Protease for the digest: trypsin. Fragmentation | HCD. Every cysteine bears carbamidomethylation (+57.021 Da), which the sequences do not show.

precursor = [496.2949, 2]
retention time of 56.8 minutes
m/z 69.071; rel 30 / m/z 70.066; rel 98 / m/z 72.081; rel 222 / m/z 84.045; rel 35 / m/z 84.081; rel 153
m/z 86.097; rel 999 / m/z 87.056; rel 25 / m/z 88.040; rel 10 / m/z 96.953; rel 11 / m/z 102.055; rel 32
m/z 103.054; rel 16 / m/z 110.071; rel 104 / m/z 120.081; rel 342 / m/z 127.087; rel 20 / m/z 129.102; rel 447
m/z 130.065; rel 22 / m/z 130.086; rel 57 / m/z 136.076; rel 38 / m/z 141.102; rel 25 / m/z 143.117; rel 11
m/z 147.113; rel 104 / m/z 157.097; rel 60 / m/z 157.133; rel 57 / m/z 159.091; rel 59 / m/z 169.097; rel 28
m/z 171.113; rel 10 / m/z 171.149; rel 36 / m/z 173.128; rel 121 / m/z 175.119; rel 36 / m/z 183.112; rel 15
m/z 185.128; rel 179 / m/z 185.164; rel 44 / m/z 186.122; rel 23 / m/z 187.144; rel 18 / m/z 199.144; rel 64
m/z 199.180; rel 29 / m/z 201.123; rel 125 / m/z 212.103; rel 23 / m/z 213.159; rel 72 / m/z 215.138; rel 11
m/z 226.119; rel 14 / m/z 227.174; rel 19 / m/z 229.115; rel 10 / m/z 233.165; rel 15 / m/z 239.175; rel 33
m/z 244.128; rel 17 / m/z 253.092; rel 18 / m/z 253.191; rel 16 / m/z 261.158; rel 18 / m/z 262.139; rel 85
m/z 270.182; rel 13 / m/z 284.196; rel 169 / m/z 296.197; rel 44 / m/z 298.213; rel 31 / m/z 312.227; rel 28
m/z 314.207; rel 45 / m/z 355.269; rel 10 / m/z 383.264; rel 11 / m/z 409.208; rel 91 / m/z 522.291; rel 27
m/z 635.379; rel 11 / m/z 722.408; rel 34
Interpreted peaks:
147.113 → y1
262.139 → y2
409.208 → y3
522.291 → y4
635.379 → y5
722.408 → y6
157.097 → b2
270.182 → b3
130.086 → y1-NH3
244.128 → y2-H2O
129.102 → a2
173.128 → int. IS-CO
183.112 → int. IS-H2O
185.164 → int. VI-CO
199.180 → int. LI-CO
201.123 → int. IS
213.159 → int. VI
227.174 → int. LI
233.165 → int. IF-CO
261.158 → int. IF
296.197 → int. ISL-H2O
314.207 → int. ISL
72.081 → V immonium
84.081 → K-NH3 immonium
86.097 → L/I immonium
88.040 → D immonium
120.081 → F immonium
ID: GVISLIFDK
Est. probability: 99%
Modified residues: none; Precursor mass error: +0.3 ppm; Intensity explained: 70%; Bond coverage: 7 of 8